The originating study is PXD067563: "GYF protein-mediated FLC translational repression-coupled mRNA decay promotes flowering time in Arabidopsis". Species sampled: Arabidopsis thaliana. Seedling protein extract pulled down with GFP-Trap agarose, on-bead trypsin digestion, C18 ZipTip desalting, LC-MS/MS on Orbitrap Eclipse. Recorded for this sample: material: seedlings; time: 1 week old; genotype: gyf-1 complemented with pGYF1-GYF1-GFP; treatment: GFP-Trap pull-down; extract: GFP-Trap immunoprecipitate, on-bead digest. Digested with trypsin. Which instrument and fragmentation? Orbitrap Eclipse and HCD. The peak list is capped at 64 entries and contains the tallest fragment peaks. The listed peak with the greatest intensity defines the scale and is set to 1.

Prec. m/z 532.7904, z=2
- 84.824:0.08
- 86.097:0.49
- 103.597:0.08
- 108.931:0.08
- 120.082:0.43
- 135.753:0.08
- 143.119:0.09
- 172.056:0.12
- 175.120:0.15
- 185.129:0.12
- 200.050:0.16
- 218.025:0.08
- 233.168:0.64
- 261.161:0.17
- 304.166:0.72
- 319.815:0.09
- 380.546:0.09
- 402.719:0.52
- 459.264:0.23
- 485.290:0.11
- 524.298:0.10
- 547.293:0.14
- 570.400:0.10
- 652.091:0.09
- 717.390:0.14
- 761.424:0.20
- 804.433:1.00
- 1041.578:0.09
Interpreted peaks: 175.120 = y1+ +R | 304.166 = y2+ +E | 547.293 = y4+ +KD | 717.390 = y6+ +GL | 804.433 = y7+ +S | 402.719 = y7++ | 459.264 = y8++ +L | 261.161 = b2+ +FL | 761.424 = b7+ | 233.168 = a2+ | 86.097 = immonium L/I | 120.082 = immonium F
Shortlist:
1) FLSGLKDER, very strong, 99%
Formula: C47H77N13O15 | Calculated mass: 1063.5662 Da | Error: +0.0 ppm | Bonds covered: 6 of 8 | Protein match: 6-phosphogluconate dehydrogenase, decarboxylating 2 (PGD2, Q9FWA3) | Position in protein: 294-302 | Organism: Arabidopsis thaliana | Neutral mass: 1063.566 Da | Stretches of unproven order: G4-L5, K6-D7